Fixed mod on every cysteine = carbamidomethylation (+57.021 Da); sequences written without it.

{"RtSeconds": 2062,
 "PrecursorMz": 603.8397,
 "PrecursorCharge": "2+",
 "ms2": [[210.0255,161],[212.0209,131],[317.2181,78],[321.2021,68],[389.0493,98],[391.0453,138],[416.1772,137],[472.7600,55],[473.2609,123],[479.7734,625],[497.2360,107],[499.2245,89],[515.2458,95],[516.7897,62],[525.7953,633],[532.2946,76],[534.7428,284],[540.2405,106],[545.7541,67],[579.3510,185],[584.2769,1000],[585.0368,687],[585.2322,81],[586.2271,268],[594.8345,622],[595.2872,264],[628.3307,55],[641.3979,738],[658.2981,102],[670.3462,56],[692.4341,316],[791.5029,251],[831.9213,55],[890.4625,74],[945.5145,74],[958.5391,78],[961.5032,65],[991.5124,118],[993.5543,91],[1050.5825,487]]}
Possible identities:
#1 GVGN(deam)SVIYVGLK (confidence 95%)
Mods: deamidation on N4; Elemental formula: C55H91N13O17; Calculated monoisotopic mass: 1205.6656 Da; Protein's organism: Staphylococcus aureus; Residues whose order the peaks leave open: G1-V2, N4-S5, Y8-V9, G10-K12
Fragment assignments:
ion	m/z
y3	317.2181
b5	416.1772
b6-H2O	497.2360
b6	515.2458
y10-H2O++	516.7897
y10++	525.7953
y5	579.3510
precursor-H2O++	594.8345
b7	628.3307
y6	692.4341
y7	791.5029
b9	890.4625
y9	993.5543
y10	1050.5825

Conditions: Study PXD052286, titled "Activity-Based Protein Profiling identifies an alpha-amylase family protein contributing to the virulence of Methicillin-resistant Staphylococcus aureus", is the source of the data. The material is from Staphylococcus aureus. Activity-based protein profiling was used to find active retaining glycosidases in methicillin-resistant Staphylococcus aureus as possible drug targets. Live USA300 JE2 cells were labelled with a cocktail of three biotinylated glycosidase probes or with DMSO vehicle, in three biological replicates, and the probe-bound proteins were enriched on streptavidin and identified by LC-MS/MS. Candidate enzymes were then tested by CRISPRi silencing for growth, biofilm formation and virulence. Sample details: strain: USA300 JE2; material: cells; medium: tryptic soy agar with 100 mM MgCl2; time: 24 h growth; extract: streptavidin enrichment of probe-labelled proteins. Digest: trypsin. Spectra from LTQ Orbitrap, fragmentation method CID.